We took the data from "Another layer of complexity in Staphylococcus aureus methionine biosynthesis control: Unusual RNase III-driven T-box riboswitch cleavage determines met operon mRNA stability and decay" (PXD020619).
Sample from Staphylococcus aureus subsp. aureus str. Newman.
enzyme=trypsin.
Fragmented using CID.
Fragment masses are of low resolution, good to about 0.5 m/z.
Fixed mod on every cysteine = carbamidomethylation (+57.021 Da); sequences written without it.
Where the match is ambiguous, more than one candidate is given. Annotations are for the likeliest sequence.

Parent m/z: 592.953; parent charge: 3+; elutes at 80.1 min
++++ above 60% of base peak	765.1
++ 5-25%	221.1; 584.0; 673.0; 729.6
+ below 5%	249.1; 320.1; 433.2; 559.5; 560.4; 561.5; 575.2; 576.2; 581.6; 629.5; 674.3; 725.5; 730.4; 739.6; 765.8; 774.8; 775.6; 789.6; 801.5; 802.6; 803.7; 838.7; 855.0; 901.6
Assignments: b4(2+) = 221.1, b12(2+) = 629.5, b13(2+) = 673.0, b15(2+) or b8 = 765.1
Putative peptide: [Gln->pyro-Glu]-QIESGAPVDVFMSANTK [tentative, 60%]